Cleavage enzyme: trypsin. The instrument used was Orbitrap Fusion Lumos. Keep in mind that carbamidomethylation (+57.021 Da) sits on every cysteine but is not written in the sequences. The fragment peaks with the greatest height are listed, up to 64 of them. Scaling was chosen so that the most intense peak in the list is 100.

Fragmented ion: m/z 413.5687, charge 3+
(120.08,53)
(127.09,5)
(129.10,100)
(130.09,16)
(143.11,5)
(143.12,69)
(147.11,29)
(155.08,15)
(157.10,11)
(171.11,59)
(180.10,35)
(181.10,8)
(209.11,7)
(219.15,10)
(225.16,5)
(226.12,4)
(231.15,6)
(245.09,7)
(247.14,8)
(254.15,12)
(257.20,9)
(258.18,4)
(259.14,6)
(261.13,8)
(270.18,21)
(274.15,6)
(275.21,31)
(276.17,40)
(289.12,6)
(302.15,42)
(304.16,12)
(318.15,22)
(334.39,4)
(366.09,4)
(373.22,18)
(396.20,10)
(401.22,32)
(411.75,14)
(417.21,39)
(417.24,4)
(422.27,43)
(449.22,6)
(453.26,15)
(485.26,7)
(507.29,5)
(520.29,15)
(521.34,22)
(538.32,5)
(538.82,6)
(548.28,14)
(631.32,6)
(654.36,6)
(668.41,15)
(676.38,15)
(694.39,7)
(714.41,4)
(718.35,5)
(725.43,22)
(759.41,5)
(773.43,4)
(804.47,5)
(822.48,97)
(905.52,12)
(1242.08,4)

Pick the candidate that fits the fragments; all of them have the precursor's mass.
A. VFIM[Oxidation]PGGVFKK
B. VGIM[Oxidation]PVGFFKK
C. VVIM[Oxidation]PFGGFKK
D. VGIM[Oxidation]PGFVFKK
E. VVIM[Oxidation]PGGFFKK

Option D: VGIM[Oxidation]PGFVFKK. How many b and y ions does each candidate match? 6 for A, 10 for B, 3 for C, 13 for D and 3 for E.

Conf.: 99%
Peak identities:
147.11: y1
275.21: y2
422.27: y3
521.34: y4
668.41: y5
725.43: y6
822.48: y7
411.75: y7^2
485.26: y8^2
157.10: b2
270.18: b3
417.21: b4
718.35: b7
130.09: y1-17
257.20: y2-18
258.18: y2-17
905.52: y8-64
453.26: y8-64^2
507.29: b6-64
654.36: b7-64
129.10: a2
127.09: PG-28 internal
143.12: GI-28 internal
155.08: PG internal
171.11: GI internal
219.15: FV-28 internal
245.09: M[Oxidation]P internal
247.14: FV internal
261.13: IM[Oxidation] internal
276.17: FK internal
302.15: PGF internal
304.16: GFV internal
318.15: GIM[Oxidation] internal
401.22: PGFV internal
548.28: PGFVF internal
676.38: PGFVFK internal
120.08: immonium F